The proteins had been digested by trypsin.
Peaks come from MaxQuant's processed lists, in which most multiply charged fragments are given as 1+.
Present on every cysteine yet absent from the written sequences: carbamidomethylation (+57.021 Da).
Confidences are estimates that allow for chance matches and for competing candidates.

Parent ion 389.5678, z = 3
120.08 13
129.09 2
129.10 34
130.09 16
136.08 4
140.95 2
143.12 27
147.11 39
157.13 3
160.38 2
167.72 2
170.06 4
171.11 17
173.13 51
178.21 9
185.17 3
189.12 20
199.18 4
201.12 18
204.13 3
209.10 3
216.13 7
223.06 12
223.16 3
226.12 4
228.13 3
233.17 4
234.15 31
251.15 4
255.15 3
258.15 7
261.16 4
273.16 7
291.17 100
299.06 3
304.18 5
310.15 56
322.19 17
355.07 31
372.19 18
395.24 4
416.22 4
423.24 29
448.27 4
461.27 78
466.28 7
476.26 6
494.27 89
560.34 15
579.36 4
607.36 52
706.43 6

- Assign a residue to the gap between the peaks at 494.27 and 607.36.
  The interval measures 113.09 and matches leucine or isoleucine (L/I), residue mass 113.08.

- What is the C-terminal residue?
  K (lysine).

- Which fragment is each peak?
  147.11 [y1 +K], 234.15 [y2 +S], 291.17 [y3 +G], 461.27 [y5 +AV], 560.34 [y6 +V], 310.15 [b3 +TAH], 423.24 [b4 +I], 494.27 [b5 +A], 607.36 [b6 +L], 304.18 [b6++], 706.43 [b7 +V], 129.10 [y1-H2O], 130.09 [y1-NH3], 216.13 [y2-H2O], 273.16 [y3-H2O], 476.26 [b5-H2O], 466.28 [a5], 143.12 [internal VA-CO], 171.11 [internal VA], 209.10 [internal AH], 223.16 [internal HI-CO], 228.13 [internal AVG], 251.15 [internal HI], 322.19 [internal AHI]

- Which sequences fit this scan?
  TAHIALVAVGSK (0.99)